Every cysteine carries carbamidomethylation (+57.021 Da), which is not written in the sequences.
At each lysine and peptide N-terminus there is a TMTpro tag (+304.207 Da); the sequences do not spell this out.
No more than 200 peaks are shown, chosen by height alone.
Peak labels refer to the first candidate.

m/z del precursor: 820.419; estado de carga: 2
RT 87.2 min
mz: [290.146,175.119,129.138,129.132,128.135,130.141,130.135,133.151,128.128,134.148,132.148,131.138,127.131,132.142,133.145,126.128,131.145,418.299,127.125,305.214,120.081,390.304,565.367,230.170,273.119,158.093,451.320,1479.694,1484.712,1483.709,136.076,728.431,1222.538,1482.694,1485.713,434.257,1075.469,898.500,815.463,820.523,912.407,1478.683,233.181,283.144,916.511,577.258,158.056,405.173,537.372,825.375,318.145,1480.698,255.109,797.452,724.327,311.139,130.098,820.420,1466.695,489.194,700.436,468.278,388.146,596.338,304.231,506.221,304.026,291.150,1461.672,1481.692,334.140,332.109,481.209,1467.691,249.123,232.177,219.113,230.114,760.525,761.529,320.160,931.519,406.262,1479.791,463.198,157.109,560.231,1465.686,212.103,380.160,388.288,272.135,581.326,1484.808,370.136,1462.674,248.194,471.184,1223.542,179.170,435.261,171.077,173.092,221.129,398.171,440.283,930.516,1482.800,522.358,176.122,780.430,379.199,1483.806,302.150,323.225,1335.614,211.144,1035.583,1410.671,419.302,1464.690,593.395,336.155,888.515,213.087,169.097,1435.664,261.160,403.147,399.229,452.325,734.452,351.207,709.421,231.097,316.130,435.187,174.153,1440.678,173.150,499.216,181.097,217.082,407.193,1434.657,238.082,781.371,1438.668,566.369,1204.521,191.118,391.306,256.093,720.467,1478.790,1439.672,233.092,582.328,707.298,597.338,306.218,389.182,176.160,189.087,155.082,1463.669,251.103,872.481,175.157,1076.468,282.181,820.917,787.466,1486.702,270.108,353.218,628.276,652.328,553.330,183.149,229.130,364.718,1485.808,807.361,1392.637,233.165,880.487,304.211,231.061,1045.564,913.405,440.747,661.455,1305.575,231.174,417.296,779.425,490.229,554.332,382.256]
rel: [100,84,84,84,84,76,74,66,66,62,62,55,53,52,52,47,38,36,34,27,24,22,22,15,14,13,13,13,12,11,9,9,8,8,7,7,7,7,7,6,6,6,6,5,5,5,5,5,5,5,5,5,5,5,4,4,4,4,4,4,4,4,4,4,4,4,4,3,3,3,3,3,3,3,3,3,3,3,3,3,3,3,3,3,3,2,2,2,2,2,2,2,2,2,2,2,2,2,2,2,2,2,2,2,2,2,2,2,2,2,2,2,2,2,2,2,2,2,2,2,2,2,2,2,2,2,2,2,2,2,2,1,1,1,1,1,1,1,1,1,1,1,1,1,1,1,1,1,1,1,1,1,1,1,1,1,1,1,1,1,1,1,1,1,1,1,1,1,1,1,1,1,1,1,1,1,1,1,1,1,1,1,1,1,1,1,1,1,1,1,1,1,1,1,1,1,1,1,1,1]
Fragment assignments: 120.081: imm. F; 126.128: reporter ion; 127.125: reporter ion; 127.131: reporter ion; 128.128: reporter ion; 128.135: reporter ion; 129.132: reporter ion; 129.138: reporter ion; 130.135: reporter ion; 130.141: reporter ion; 131.138: reporter ion; 131.145: reporter ion; 132.142: reporter ion; 132.148: reporter ion; 133.145: reporter ion; 133.151: reporter ion; 134.148: reporter ion; 136.076: imm. Y; 155.082: internal AT-H2O; 157.109: y_1-H2O; 158.093: y_1-NH3; 171.077: internal ST-H2O; 173.092: internal AT; 175.119: y_1; 176.122: y_1 M+1; 189.087: internal ST; 191.118: internal FA-CO; 217.082: internal TD; 219.113: internal FA; 221.129: internal TF-CO; 231.061: internal DD; 233.092: internal YS-H2O; 249.123: internal TF; 251.103: internal YS; 272.135: y_2-H2O; 273.119: y_2-NH3; 283.144: internal FY-CO; 290.146: y_2; 291.150: y_2 M+1; 302.150: internal TFA-H2O; 305.214: whole tag; 306.218: whole tag M+1; 311.139: internal FY; 318.145: internal STF-H2O; 320.160: internal TFA; 332.109: internal TDD; 336.155: internal STF; 380.160: internal FYS-H2O; 388.146: y_3-NH3; 390.304: a_1; 391.306: a_1 M+1; 398.171: internal FYS; 403.147: internal ATDD; 405.173: y_3; 407.193: internal STFA; 418.299: b_1; 419.302: b_1 M+1; 435.187: internal FATD; 489.194: y_4-NH3; 499.216: internal FYST; 506.221: y_4; 537.372: a_2; 560.231: y_5-NH3; 565.367: b_2; 566.369: b_2 M+1; 577.258: y_5; 700.436: a_3; 707.298: y_6-NH3; 724.327: y_6; 728.431: b_3; 787.466: a_4; 797.452: b_4-H2O; 807.361: y_7-H2O; 815.463: b_4; 820.420: prec++; 820.917: prec++ M+1; 825.375: y_7; 888.515: a_5; 898.500: b_5-H2O; 912.407: y_8; 913.405: y_8 M+1; 916.511: b_5; 1045.564: b_6-H2O; 1075.469: y_9; 1076.468: y_9 M+1; 1204.521: y_10-H2O; 1222.538: y_10; 1223.542: y_10 M+1
Putative peptide: LFYSTFATDDR, probability 99%
Monoisotopic mass: 1638.8214 Da; Cleavages seen: 10 of 10; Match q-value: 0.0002; Protein match: Enoyl-CoA hydratase, mitochondrial (Echs1, P14604); Protein positions: 262-272; Taxon: Rattus norvegicus

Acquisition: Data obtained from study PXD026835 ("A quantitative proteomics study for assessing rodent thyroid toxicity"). The sample was taken from Rattus norvegicus. Sample conditions: strain: Wistar (RjHan:WI), male; material: liver; fraction: 1. Digestion: trypsin. Acquired on Q Exactive HF with HCD.